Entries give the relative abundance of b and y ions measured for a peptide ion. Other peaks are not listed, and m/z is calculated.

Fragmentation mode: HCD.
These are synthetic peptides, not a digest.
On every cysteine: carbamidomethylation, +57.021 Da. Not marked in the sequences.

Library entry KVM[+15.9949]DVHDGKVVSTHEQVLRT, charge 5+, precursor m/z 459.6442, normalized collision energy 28
120.066	964 "y1"
228.171	97 "b2"
276.167	193 "y2"
375.862	98 "b10(3+)"
389.251	379 "y3"
441.743	461 "y7(2+)"
485.276	174 "y13(3+)"
488.319	308 "y4"
490.233	369 "b4"
492.267	160 "y8(2+)"
513.755	336 "b9(2+)"
517.265	142 "b14(3+)"
523.618	165 "y14(3+)"
535.783	999 "y9(2+)"
563.290	617 "b10(2+)"
569.304	247 "y15(3+)"
585.317	583 "y10(2+)"
602.965	123 "b16(3+)"
616.378	145 "y5"
634.852	183 "y11(2+)"
745.420	243 "y6"

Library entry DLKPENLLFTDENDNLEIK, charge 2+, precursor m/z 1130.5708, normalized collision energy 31
147.113	583 "y1"
229.118	173 "b2"
260.197	882 "y2"
357.213	158 "b3"
389.239	408 "y3"
502.324	264 "y4"
583.309	329 "b5"
616.366	636 "y5"
697.352	209 "b6"
731.393	222 "y6"
810.436	365 "b7"
845.436	264 "y7"
923.520	341 "b8"
952.468	133 "y16(2+)"
974.479	462 "y8"
1016.515	81 "y17(2+)"
1070.588	182 "b9"
1089.506	483 "y9"
1171.636	87 "b10"
1190.554	740 "y10"
1286.663	97 "b11"
1337.622	999 "y11"
1450.706	581 "y12"
1563.790	142 "y13"
1644.775	149 "b14"
1677.833	84 "y14"
1758.818	76 "b15"

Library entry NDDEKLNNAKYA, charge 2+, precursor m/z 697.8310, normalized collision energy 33
230.077	706 "b2"
253.118	999 "y2"
345.104	477 "b3"
381.213	462 "y3"
415.188	23 "b7(2+)"
452.250	121 "y4"
461.261	36 "y8(2+)"
472.209	64 "b8(2+)"
474.147	398 "b4"
507.728	32 "b9(2+)"
525.783	95 "y9(2+)"
566.293	74 "y5"
571.775	54 "b10(2+)"
583.296	105 "y10(2+)"
602.242	155 "b5"
640.810	81 "y11(2+)"
653.307	600 "b11(2+)"
680.336	220 "y6"
715.326	360 "b6"
793.420	156 "y7"
829.369	236 "b7"
921.515	188 "y8"
943.412	182 "b8"
1014.449	508 "b9"
1050.558	86 "y9"
1142.544	158 "b10"
1165.585	95 "y10"

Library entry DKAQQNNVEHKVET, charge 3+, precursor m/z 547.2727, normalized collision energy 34
120.066	999 "y1"
222.116	37 "b4(2+)"
244.129	690 "b2"
286.145	80 "b5(2+)"
307.169	223 "y5(2+)"
315.166	409 "b3"
343.167	148 "b6(2+)"
348.177	74 "y3"
371.690	80 "y6(2+)"
400.188	487 "b7(2+)"
421.224	147 "y7(2+)"
443.225	370 "b4"
449.723	91 "b8(2+)"
476.271	924 "y4"
478.246	96 "y8(2+)"
514.244	29 "b9(2+)"
535.267	129 "y9(2+)"
571.283	247 "b5"
582.773	122 "b10(2+)"
599.297	168 "y10(2+)"
613.330	795 "y5"
646.821	355 "b11(2+)"
663.326	108 "y11(2+)"
685.326	313 "b6"
696.355	221 "b12(2+)"
698.844	572 "y12(2+)"
742.373	672 "y6"
760.876	199 "b13(2+)"
799.369	545 "b7"
841.441	167 "y7"
898.438	70 "b8"
955.484	59 "y8"
1027.480	104 "b9"
1069.527	128 "y9"
1164.539	64 "b10"
1197.586	35 "y10"

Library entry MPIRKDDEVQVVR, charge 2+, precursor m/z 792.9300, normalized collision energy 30
175.119	598 "y1"
274.187	70 "y2"
498.286	191 "b4"
501.314	63 "y4"
542.776	77 "b9(2+)"
600.383	296 "y5"
606.806	192 "b10(2+)"
622.341	82 "y10(2+)"
626.381	96 "b5"
656.340	220 "b11(2+)"
727.410	111 "y12(2+)"
729.425	930 "y6"
741.408	437 "b6"
844.452	508 "y7"
856.435	999 "b7"
959.479	198 "y8"
985.477	197 "b8"
1084.546	100 "b9"
1087.574	292 "y9"
1212.604	66 "b10"
1311.673	68 "b11"
1410.741	132 "b12"

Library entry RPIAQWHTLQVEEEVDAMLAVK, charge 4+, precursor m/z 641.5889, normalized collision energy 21
147.113	91 "y1"
246.181	60 "y2"
317.218	62 "y3"
374.207	26 "y7(2+)"
411.228	43 "b10(3+)"
423.741	127 "y8(2+)"
430.302	83 "y4"
444.251	30 "b11(3+)"
487.265	96 "b12(3+)"
488.263	21 "y9(2+)"
530.279	113 "b13(3+)"
552.309	42 "b9(2+)"
552.784	56 "y10(2+)"
561.343	143 "y5"
573.293	183 "b14(3+)"
606.316	74 "b15(3+)"
616.338	365 "b10(2+)"
632.380	170 "y6"
644.659	66 "b16(3+)"
665.873	501 "b11(2+)"
668.338	75 "b17(3+)"
712.018	37 "b18(3+)"
730.394	498 "b12(2+)"
747.407	712 "y7"
773.391	40 "b20(3+)"
794.915	489 "b13(2+)"
806.414	20 "b21(3+)"
846.475	240 "y8"
859.436	999 "b14(2+)"
908.971	34 "b15(2+)"
966.484	53 "b16(2+)"
975.518	93 "y9"
1002.003	68 "b17(2+)"
1067.523	50 "b18(2+)"
1104.561	86 "y10"

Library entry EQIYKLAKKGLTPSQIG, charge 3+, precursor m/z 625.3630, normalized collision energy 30
189.123	336 "y2"
258.108	199 "b2"
371.193	79 "b3"
388.221	15 "b6(2+)"
501.267	46 "y5"
534.256	23 "b4"
602.314	41 "y6"
636.887	19 "b11(2+)"
687.411	138 "b12(2+)"
752.448	17 "y14(2+)"
775.435	50 "b6"
779.454	196 "b14(2+)"
808.990	51 "y15(2+)"
843.483	999 "b15(2+)"
846.472	24 "b7"

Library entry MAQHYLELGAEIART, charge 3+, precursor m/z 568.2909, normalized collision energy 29
120.066	466 "y1"
276.167	124 "y2"
347.204	424 "y3"
437.200	127 "b7(2+)"
460.288	754 "y4"
468.202	87 "b4"
493.742	64 "b8(2+)"
522.253	110 "b9(2+)"
536.803	150 "y10(2+)"
589.330	700 "y5"
631.266	145 "b5"
660.367	368 "y6"
717.389	999 "y7"
744.350	218 "b6"
830.473	160 "y8"
873.392	625 "b7"
959.516	58 "y9"
986.476	91 "b8"
1043.498	140 "b9"
1114.535	69 "b10"
1243.578	69 "b11"

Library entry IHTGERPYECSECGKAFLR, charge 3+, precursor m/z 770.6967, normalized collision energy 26
175.119	25 "y1"
251.150	364 "b2"
352.198	41 "b3"
426.231	25 "y7(2+)"
506.309	35 "y4"
534.269	25 "y9(2+)"
691.425	46 "y6"
730.317	28 "b12(2+)"
851.456	52 "y7"
951.435	28 "y15(2+)"
979.946	235 "y16(2+)"
1030.470	999 "y17(2+)"
1098.999	36 "y18(2+)"
1459.627	23 "b12"

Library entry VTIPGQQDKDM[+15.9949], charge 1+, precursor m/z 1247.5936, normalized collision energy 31
166.053	146 "y1"
409.175	149 "y3"
524.202	115 "y4"
652.261	93 "y5"
780.319	40 "y6"
934.393	999 "y8"
1047.478	81 "y9"
1082.548	146 "b10"